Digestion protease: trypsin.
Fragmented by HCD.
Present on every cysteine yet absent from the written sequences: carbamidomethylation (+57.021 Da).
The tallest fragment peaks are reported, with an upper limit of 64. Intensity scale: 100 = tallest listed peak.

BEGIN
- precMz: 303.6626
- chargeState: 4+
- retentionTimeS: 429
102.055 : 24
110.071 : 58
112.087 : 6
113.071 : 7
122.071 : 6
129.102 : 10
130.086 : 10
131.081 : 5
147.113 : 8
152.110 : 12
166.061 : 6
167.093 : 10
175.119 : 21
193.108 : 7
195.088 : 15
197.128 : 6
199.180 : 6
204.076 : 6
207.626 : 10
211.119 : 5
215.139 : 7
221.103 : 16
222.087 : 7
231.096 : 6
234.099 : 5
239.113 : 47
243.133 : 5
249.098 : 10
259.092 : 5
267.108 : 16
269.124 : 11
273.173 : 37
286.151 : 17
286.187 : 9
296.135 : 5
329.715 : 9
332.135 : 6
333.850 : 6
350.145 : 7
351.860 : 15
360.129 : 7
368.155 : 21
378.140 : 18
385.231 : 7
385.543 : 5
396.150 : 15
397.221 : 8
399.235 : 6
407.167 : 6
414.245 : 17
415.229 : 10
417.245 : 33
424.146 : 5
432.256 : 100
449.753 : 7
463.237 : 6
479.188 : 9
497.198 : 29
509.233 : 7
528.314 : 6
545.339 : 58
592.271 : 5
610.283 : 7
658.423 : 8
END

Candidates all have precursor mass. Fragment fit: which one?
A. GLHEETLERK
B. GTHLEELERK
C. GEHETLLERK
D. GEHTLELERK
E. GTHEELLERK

The peptide is GTHEELLERK (E).

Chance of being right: 0.90
Peak assignments: 432.256 y3+, 110.071 imm(H), 545.339 y4+, 239.113 internal TH, 273.173 y4++, 497.198 internal THEE, 102.055 imm(E), 368.155 internal THE, 378.140 internal HEE-H2O, 286.151 internal ER, 414.245 y3-H2O+, 267.108 internal HE, 221.103 internal TH-H2O, 351.860 y8+++, 396.150 internal HEE, 152.110 y2++, 130.086 y1-NH3+, 415.229 y3-NH3+, 249.098 internal HE-H2O, 129.102 y1-H2O+, 207.626 y3-H2O++, 329.715 y5++, 286.187 y2-NH3+, 147.113 y1+, 658.423 y5+, 509.233 internal HEEL, 215.139 internal EL-CO, 449.753 y7-H2O++, 385.231 y6-H2O++, 350.145 internal THE-H2O, 528.314 y4-NH3+, 231.096 internal EE-CO, 112.087 imm(R-NH3), 399.235 internal LER, 407.167 b4-H2O+, 131.081 a2+, 296.135 b3+, 243.133 internal EL, 385.543 y9+++, 259.092 internal EE, 211.119 internal TH-CO